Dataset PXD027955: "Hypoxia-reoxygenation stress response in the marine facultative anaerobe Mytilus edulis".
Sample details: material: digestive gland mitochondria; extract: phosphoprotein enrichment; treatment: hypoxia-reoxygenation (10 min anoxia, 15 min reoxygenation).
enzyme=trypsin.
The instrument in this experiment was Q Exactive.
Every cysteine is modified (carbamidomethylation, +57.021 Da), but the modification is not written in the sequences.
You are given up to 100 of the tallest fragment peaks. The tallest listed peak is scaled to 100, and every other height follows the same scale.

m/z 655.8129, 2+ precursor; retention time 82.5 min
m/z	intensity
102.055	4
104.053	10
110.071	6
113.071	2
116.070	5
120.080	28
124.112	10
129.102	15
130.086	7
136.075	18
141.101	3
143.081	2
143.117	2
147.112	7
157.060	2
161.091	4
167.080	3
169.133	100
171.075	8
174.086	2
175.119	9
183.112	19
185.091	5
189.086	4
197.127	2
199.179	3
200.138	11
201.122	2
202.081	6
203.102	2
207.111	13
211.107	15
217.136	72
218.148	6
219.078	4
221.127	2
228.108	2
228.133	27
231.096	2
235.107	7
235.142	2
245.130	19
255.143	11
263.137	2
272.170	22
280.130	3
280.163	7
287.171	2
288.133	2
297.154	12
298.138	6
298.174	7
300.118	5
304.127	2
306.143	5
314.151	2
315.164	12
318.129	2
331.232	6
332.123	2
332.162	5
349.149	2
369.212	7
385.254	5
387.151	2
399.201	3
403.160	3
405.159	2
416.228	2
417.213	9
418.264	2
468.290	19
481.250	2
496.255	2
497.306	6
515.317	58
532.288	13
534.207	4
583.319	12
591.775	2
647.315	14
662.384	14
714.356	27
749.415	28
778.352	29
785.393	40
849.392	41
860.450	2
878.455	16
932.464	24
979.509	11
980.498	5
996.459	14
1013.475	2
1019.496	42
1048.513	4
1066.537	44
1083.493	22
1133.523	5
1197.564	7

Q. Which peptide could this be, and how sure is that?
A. LNSFAMDM[Oxidation]IPR [99%]

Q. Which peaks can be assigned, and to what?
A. [(175.119, "y_1+"), (272.170, "y_2+"), (385.254, "y_3+"), (532.288, "y_4+"), (647.315, "y_5+"), (778.352, "y_6+"), (849.392, "y_7+"), (996.459, "y_8+"), (1083.493, "y_9+"), (228.133, "b_2+"), (315.164, "b_3+"), (255.143, "y_2-NH3+"), (468.290, "y_4-CH4SO+"), (583.319, "y_5-CH4SO+"), (714.356, "y_6-CH4SO+"), (785.393, "y_7-CH4SO+"), (932.464, "y_8-CH4SO+"), (1019.496, "y_9-CH4SO+"), (211.107, "b_2-NH3+"), (297.154, "b_3-H2O+"), (298.138, "b_3-NH3+"), (200.138, "a_2+"), (287.171, "a_3+"), (288.133, "internal SFA-H2O"), (306.143, "internal SFA"), (349.149, "internal NSF"), (104.053, "M immonium"), (120.080, "F immonium")]
Probably co-isolated: LMSTESFPSLAK (2+), giving y_1+ 147.112, y_2+ 218.148, b_2+ 245.130, y_3+ 331.232, b_3+ 332.162, y_4+ 418.264, y_5+ 515.317, y_6+ 662.384, y_7+ 749.415, y_8+ 878.455, y_9+ 979.509, y_10+ 1066.537